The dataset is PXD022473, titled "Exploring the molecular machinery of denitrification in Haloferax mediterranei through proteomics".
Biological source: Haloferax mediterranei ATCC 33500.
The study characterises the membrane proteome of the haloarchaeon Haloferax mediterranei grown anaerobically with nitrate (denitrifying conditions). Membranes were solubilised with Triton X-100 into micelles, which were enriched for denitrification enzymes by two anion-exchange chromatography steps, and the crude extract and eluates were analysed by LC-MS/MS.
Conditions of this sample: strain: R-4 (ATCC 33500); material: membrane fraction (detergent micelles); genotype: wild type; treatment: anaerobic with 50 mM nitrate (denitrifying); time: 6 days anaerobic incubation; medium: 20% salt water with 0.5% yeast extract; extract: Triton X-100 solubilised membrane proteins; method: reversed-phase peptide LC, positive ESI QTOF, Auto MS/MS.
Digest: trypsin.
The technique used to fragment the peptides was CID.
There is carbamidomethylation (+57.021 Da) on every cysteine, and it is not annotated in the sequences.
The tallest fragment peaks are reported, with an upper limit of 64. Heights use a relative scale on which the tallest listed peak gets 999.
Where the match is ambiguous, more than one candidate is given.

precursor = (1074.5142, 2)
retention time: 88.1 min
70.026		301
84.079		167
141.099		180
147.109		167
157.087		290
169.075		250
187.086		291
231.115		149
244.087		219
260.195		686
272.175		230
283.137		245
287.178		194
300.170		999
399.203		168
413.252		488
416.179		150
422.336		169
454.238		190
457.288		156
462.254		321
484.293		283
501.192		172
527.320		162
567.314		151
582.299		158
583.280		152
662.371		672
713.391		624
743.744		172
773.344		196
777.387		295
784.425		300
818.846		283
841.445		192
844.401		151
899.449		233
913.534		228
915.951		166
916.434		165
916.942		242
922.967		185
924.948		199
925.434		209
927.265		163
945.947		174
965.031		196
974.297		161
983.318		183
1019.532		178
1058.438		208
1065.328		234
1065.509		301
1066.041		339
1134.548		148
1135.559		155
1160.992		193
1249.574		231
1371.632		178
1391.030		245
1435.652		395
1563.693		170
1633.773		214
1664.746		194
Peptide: LWLATQADN[Deamidated]DEIDSLSDLK
P(correct): 0.90
Close rivals: -
Modified residues: deamidation on N9
Molecular formula: C93H146N22O36
Monoisotopic mass: 2147.0270 Da
Precursor error: -6.1 ppm
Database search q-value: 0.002
Measured neutral mass: 2147.014 Da
Stretches of unproven order: L1-W2, E11-I12, S14-L15, S16-D17, L18-K19
Fragment ions:
70.026		301 "none"
84.079		167 "K-NH3 immonium"
141.099		180 "none"
147.109		167 "none"
157.087		290 "none"
169.075		250 "none"
187.086		291 "none"
231.115		149 "none"
244.087		219 "none"
260.195		686 "y(2)+"
272.175		230 "a(2)+"
283.137		245 "none"
287.178		194 "none"
300.170		999 "b(2)+"
399.203		168 "none"
413.252		488 "b(3)+"
416.179		150 "internal-TQAD"
422.336		169 "none"
454.238		190 "none"
457.288		156 "none"
462.254		321 "y(4)+"
484.293		283 "b(4)+"
501.192		172 "none"
527.320		162 "none"
567.314		151 "none"
582.299		158 "none"
583.280		152 "none"
662.371		672 "y(6)+"
713.391		624 "b(6)+"
743.744		172 "none"
773.344		196 "y(14)-H2O++"
777.387		295 "y(7)+"
784.425		300 "b(7)+"
818.846		283 "none"
841.445		192 "none"
844.401		151 "none"
899.449		233 "b(8)+"
913.534		228 "none"
915.951		166 "none"
916.434		165 "y(17)-NH3++"
916.942		242 "y(17)-NH3++ isotope"
922.967		185 "none"
924.948		199 "y(17)++"
925.434		209 "none"
927.265		163 "none"
945.947		174 "none"
965.031		196 "none"
974.297		161 "none"
983.318		183 "none"
1019.532		178 "y(9)+"
1058.438		208 "none"
1065.328		234 "none"
1065.509		301 "p-H2O++"
1066.041		339 "none"
1134.548		148 "y(10)+"
1135.559		155 "y(10)+ isotope"
1160.992		193 "none"
1249.574		231 "y(11)+"
1371.632		178 "b(12)+"
1391.030		245 "none"
1435.652		395 "y(13)+"
1563.693		170 "y(14)+"
1633.773		214 "none"
1664.746		194 "y(15)+"